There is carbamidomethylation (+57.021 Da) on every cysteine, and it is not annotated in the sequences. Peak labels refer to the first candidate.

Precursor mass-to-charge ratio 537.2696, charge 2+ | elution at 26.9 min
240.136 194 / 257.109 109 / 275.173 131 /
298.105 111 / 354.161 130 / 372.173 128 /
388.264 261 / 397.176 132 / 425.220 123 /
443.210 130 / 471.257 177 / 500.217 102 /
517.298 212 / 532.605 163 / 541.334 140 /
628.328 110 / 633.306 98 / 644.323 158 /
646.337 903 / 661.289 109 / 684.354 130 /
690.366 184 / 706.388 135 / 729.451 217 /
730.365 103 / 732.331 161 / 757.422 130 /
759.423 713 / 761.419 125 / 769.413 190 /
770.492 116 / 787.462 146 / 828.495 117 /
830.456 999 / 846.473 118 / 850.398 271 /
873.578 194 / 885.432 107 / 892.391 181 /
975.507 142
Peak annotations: y(2) at 275.173, b(3)-NH3 at 298.105, internal IEE at 372.173, internal AIEE at 443.210, y(8)-NH3(2+) at 471.257, y(4) at 517.298, y(5)-H2O at 628.328, y(5) at 646.337, y(6) at 759.423, y(7) at 830.456
Hits:
- DQAIEELQK (very strong)
Modified residues: none; Elemental formula: C45H76N12O18; Monoisotopic mass: 1072.5401 Da; Bond coverage: 5 of 8

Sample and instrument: The digestion used trypsin. Data acquired on timsTOF Pro.